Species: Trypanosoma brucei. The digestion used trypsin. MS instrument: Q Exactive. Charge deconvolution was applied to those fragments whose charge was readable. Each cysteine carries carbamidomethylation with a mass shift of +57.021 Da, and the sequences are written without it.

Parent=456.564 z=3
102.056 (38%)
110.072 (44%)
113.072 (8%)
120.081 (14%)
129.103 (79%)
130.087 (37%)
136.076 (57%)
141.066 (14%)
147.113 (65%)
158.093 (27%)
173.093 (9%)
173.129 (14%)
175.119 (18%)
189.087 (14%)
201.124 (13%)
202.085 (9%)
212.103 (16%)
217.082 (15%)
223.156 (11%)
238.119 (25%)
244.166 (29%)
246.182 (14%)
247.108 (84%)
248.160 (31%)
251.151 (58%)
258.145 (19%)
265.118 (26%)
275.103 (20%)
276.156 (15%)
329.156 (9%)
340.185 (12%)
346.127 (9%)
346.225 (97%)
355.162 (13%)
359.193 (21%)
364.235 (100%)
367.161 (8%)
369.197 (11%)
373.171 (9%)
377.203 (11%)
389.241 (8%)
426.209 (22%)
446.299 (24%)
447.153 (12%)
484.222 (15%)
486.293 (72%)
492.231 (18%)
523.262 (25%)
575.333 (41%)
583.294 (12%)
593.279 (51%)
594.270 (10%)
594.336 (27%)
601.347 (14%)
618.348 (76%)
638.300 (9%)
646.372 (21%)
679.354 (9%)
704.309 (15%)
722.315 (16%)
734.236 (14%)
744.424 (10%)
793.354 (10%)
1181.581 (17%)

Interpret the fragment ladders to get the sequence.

A precursor at m/z 456.564 with charge 3+ means a neutral mass of 1366.670 Da.

Reading from the C-terminal end, the y series starts at water plus a proton (19.018):
y1 147.113: +128.095 = K
y2 248.160: +101.047 = T
y3 377.203: +129.043 = E
y4 492.231: +115.028 = D
y5 593.279: +101.048 = T
y6 722.315: +129.036 = E
y7 793.354: +71.039 = A
What remains between the final y ion and the whole peptide (MH+)? 574.32 = a stretch that the mass alone does not identify

b series read N-terminus first; origin at a proton (1.007):
b2 251.151: +250.144 = tentatively H + L/I, order unknown
b3 364.235: +113.084 = L/I
b5 575.333: +211.098 = tentatively N + P, order unknown
b6 646.372: +71.039 = A

Partial sequence: <gap 250.144>L<gap 211.098>AETDETK. L = Leu or Ile.

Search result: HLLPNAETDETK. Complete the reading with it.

- HL: calculated 250.143, observed 250.144
- PN: calculated 211.096, observed 211.098
Total: 1366.673 Da calculated, 1366.670 Da from the precursor.

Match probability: 99%
Assignments:
* 364.235 = b3
* 346.225 = b3-H2O
* 129.103 = y1-H2O
* 147.113 = y1
* 251.151 = b2
* 593.279 = y5
* 110.072 = immonium H
* 575.333 = b5
* 102.056 = immonium E
* 130.087 = y1-NH3
* 248.160 = y2
* 359.193 = y3-H2O
* 646.372 = b6
* 492.231 = y4
* 722.315 = y6
* 704.309 = y6-H2O
* 223.156 = a2
* 377.203 = y3
* 793.354 = y7
* 346.127 = int. ETD